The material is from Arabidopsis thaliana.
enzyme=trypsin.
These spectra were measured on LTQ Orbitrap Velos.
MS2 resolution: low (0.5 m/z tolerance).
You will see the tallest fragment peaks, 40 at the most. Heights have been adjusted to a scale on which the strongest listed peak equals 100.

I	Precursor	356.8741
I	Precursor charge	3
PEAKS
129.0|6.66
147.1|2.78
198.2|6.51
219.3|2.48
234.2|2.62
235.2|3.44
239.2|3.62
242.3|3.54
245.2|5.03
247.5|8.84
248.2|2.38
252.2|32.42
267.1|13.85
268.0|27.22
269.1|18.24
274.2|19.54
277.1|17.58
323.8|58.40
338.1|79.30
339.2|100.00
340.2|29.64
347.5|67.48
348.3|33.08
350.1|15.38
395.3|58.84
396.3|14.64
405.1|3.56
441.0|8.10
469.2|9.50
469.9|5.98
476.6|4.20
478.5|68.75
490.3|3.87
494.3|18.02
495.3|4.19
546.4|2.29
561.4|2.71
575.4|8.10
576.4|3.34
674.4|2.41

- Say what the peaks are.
  y1 at 147.1 | y3 at 395.3 | y3++ at 198.2 | y4 at 494.3 | y4++ at 247.5 | y6++ at 350.1 | y8++ at 478.5 | b2 at 242.3 | b5 at 575.4 | b6 at 674.4 | b6++ at 338.1 | y1-H2O at 129.0 | y2-NH3 at 277.1 | y3 13C at 396.3 | y4 13C at 495.3 | b5 13C at 576.4

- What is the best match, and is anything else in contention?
  1. IKEGFVTFK (prob. 99%)

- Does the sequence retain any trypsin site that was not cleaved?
  The chain stayed uncut after K2, which makes 1.

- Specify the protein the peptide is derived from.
  Beta carbonic anhydrase 2, chloroplastic (BCA2, P42737), residues 127 to 135; number of other genes with the same peptide: 5.

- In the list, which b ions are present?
  b2, b5 and b6.

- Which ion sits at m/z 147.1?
  The identity of the m/z 147.1 peak is y1: the last residue (K), charge 1+.